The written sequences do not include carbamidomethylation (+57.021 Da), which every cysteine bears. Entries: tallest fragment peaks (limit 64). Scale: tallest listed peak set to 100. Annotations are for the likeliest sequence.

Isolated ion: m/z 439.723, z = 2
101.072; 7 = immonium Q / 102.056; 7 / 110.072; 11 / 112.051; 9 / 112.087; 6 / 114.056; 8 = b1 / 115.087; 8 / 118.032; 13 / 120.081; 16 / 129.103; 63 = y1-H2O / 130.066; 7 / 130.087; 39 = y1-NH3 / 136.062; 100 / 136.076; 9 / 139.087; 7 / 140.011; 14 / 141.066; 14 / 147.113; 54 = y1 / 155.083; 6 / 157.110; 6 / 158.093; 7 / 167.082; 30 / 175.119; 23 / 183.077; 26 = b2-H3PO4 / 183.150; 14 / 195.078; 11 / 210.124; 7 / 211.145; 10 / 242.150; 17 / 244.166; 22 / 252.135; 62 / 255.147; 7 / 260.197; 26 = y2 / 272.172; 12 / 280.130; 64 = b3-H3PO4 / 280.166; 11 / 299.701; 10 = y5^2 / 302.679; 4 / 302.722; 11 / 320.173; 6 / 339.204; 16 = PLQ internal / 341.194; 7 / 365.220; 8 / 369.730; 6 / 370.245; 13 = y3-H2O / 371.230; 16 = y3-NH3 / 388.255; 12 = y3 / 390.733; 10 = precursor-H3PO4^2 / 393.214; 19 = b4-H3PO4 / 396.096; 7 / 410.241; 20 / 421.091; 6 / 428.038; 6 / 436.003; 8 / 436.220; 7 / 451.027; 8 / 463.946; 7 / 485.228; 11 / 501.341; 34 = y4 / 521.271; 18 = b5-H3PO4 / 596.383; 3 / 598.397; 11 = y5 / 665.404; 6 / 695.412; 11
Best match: (ac)-AS(ph)PLQLK
Certainty: confident
Close rivals: nothing close
Explained intensity: 42%; Bonds covered: 6 of 6; Protein match: Prefoldin subunit 6 (NCU06941, Q7S0H5); Location: 2-8; Neutral mass: 877.431 Da

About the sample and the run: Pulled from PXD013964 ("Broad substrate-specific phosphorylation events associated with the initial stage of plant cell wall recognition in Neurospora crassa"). Taxonomy: Neurospora crassa. Experimental condition: strain: FGSC 2489; genotype: wild type; medium: Vogel's salts, pre-grown on 2% sucrose; treatment: D-galacturonic acid + L-rhamnose; dose: 1 mM each; time: 2 minute; extract: IMAC phosphopeptide enrichment. Enzyme used for proteolysis: trypsin. Instrument | Q Exactive.